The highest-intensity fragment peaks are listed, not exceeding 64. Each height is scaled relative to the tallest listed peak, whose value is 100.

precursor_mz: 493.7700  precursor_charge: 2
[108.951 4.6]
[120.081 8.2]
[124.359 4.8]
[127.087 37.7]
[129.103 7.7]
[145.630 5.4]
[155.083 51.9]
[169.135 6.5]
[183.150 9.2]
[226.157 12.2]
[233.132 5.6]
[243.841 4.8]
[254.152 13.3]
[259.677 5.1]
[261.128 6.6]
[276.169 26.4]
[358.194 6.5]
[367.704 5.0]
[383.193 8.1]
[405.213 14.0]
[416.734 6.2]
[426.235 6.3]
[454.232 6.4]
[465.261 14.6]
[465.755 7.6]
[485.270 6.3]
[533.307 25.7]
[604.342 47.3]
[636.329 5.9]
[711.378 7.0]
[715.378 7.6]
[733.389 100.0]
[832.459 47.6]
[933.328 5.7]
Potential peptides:
* GPVEAKETR	0.99
Mods: none; Monoisotopic mass: 985.5193 Da; Matched intensity: 82%; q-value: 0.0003; From protein: ATP synthase subunit alpha (atpA, A0A4P6HP40); Residues: 119-127; Measured neutral mass: 985.525 Da; Termini: one end was not made by the enzyme; Order not shown by the fragments: T8-R9
Matched peaks:
- a2, 127.087
- b2, 155.083
- a3, 226.157
- b3, 254.152
- y2, 276.169
- y6-H2O 2+, 358.194
- b4, 383.193
- y3, 405.213
- y7 2+, 416.734
- a5, 426.235
- b5, 454.232
- y8 2+, 465.261
- y4, 533.307
- y5, 604.342
- b7, 711.378
- y6-H2O, 715.378
- y6, 733.389
- y7, 832.459

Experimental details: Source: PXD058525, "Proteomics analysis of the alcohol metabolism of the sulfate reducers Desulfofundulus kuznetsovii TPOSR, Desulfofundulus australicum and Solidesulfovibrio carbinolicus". Conditions of this sample: material: cells; genotype: wild type; treatment: electron donor: ethanol; dose: 20 mM; medium: sulfate basal medium with cobalt and vitamin B12; time: mid-exponential phase. The protease here was trypsin. The mass spectrometer used was Orbitrap Exploris 480, with HCD as the fragmentation method.